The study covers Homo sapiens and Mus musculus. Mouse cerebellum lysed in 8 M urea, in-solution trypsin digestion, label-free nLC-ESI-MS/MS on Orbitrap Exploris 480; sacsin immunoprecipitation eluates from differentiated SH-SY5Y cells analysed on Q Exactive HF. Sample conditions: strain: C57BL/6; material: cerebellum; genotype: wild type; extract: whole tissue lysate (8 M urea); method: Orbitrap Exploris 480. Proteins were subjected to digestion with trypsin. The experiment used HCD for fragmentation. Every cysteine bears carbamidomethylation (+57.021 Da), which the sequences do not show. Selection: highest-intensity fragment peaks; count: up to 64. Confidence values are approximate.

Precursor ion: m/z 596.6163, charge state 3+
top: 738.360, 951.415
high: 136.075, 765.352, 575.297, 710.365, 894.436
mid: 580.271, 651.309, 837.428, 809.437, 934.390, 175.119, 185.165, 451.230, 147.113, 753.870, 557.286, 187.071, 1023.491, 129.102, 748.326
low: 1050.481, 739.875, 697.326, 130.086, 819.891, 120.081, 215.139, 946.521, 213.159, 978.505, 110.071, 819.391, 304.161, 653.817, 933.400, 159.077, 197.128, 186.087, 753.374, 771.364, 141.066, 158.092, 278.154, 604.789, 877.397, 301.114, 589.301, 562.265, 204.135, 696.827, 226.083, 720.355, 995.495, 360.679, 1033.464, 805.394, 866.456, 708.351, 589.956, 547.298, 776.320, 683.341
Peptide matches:
1) RMISSYVGENAEFER	0.99
Mods: none; Calculated mass: 1786.8308 Da; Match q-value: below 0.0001; Source protein: Succinyl-CoA:3-ketoacid coenzyme A transferase 1, mitochondrial (Oxct1, Q9D0K2); Location: 110-124; Measured neutral mass: 1786.827 Da; Order not fixed by the main ion series: R1-S5, G8-E9
What each peak is: b6 738.360 | y8 951.415 | imm(Y) 136.075 | y6 765.352 | b5 575.297 | a6 710.365 | y4 580.271 | y5 651.309 | b7 837.428 | a7 809.437 | y8-NH3 934.390 | y1 175.119 | y3 451.230 | b5-H2O 557.286 | int(GE) 187.071 | b9 1023.491 | y6-NH3 748.326 | y9 1050.481 | imm(F) 120.081 | y2 304.161 | y8-H2O 933.400 | int(GE-CO) 159.077 | int(NA) 186.087 | y1-NH3 158.092 | b11++ 604.789 | int(GEN) 301.114 | y4-H2O 562.265 | b6-H2O 720.355 | a9 995.495 | b6-H2O++ 360.679 | y9-NH3 1033.464 | a5 547.298